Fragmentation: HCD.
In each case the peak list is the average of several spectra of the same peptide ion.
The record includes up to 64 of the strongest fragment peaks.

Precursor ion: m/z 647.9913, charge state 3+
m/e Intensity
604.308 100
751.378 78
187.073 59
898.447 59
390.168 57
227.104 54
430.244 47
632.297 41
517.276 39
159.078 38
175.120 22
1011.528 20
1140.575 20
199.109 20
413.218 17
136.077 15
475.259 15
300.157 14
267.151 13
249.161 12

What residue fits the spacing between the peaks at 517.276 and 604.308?
The residue matching the gap of 87.032 is serine (S), residue mass 87.032.

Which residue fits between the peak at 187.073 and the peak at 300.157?
Difference 113.084, in line with leucine or isoleucine (L/I) (residue mass 113.084).

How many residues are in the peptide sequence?
17 residues.

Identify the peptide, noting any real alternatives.
DALPEYIEIFFSSPSAR 99%

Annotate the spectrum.
604.308 (y6), 751.378 (y7), 187.073 (b2), 898.447 (y8), 390.168 (internal PEY), 227.104 (internal PE), 430.244 (y4), 632.297 (internal PEYIE), 517.276 (y5), 159.078 (a2), 175.120 (y1), 1011.528 (y9), 1140.575 (y10), 199.109 (internal PE-CO), 413.218 (y4-NH3), 136.077 (imm Y), 300.157 (b3)

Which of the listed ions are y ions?
y1, y4, y5, y6, y7, y8, y9 and y10.

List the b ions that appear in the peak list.
b2 and b3.